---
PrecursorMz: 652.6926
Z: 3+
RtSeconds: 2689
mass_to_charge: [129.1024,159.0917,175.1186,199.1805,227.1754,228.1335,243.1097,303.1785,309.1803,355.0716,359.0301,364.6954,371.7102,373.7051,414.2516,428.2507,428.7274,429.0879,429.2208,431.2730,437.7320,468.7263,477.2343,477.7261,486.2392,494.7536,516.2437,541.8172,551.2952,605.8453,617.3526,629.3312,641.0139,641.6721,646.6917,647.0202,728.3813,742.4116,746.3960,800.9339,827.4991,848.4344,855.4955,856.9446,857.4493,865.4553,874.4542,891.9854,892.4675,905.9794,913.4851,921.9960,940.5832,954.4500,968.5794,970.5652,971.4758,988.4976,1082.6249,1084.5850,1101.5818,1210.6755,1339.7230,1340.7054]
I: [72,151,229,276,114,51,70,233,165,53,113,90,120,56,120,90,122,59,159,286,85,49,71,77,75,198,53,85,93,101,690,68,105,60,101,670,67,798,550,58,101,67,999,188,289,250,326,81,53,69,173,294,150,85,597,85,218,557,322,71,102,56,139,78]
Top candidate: ILERTEILNQEWKQR
Chance of being right: 99%
Chemical formula: C86H142N26O26; Theoretical neutral mass: 1955.0589 Da; Error: -1.5 ppm; Backbone bonds with an ion: 12 of 14; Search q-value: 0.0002; Source protein: Histone-lysine N-methyltransferase EZH2 (EZH2, Q15910); Organism: Homo sapiens; Stretches of unproven order: R4-E6
Annotated peaks:
855.4955  b7
742.4116  b6
617.3526  y4
647.0202  p-NH3^3
968.5794  b8
988.4976  y7
746.3960  y5
874.4542  y6
1082.6249  b9
921.9960  y14^2
857.4493  y13-NH3^2 13C
431.2730  y3
199.1805  a2
865.4553  y13^2
303.1785  y2
175.1186  y1
971.4758  y7-NH3
494.7536  y7^2
856.9446  y13-NH3^2
913.4851  y14-NH3^2
309.1803  y4^2
429.2208  y6-NH3^2
159.0917  immonium W
940.5832  a8
1339.7230  b11
428.7274  y6-H2O^2
414.2516  y3-NH3
371.7102  b6^2
227.1754  b2
1101.5818  y8
646.6917  p-H2O^3
827.4991  a7
605.8453  b10^2
551.2952  y8^2
428.2507  b7^2
364.6954  y5-H2O^2
437.7320  y6^2
541.8172  b9^2
486.2392  y7-NH3^2
243.1097  int. NQ
728.3813  y5-H2O
800.9339  y12^2
373.7051  y5^2
1210.6755  b10
516.2437  int. ERTE
228.1335  int. LN

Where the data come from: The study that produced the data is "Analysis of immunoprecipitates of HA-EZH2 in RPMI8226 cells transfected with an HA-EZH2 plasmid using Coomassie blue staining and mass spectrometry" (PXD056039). The material is from Homo sapiens. Sample details: strain: RPMI8226; material: myeloma cell line immunoprecipitate; genotype: transfected with HA-EZH2 plasmid; treatment: anti-HA immunoprecipitation (bait HA-EZH2); extract: anti-HA immunoprecipitate, SDS-PAGE gel band, trypsin digest. Digest: trypsin. MS2 spectra: HCD, acquired on LTQ Orbitrap.